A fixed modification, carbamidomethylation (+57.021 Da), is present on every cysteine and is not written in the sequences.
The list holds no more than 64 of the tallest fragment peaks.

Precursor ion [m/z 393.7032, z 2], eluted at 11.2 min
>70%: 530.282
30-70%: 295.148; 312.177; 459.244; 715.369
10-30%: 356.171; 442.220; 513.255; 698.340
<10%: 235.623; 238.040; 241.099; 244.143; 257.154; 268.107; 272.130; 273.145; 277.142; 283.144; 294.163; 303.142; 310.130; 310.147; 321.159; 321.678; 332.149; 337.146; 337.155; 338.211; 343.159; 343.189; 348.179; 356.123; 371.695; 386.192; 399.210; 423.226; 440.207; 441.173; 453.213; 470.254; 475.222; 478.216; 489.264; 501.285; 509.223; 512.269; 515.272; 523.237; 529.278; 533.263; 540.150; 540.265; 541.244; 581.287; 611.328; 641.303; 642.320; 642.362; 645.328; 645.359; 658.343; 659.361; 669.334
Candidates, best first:
1. AGQAFHR (prob. 0.99)
Modified residues: none
Elemental formula: C34H51N13O9
Explained intensity: 63%
Backbone bonds with an ion: 5 of 6
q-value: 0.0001
From protein: 4-diphosphocytidyl-2-C-methyl-D-erythritol kinase (ispE, B8H510)
Protein positions: 72-78
Measured neutral mass: 785.392 Da
Order not fixed by the main ion series: H6-R7
Interpreted peaks:
312.177	y2
459.244	y3
530.282	y4
658.343	y5
715.369	y6
475.222	b5
295.148	y2-NH3
442.220	y3-NH3
512.269	y4-H2O
513.255	y4-NH3
641.303	y5-NH3
321.159	y5-NH3²⁺
698.340	y6-NH3
310.147	b4-H2O
356.171	internal AFH

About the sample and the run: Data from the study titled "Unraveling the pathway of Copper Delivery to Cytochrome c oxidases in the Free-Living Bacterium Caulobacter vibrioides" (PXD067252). In terms of species, the sample is from Caulobacter vibrioides NA1000. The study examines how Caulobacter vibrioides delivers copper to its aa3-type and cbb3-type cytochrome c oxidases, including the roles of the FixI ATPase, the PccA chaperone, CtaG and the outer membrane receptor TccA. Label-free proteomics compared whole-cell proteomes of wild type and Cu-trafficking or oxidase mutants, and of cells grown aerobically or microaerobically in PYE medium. The sample: strain: NA1000; material: whole cells. Protein cleavage by trypsin. Spectrometer: timsTOF Pro.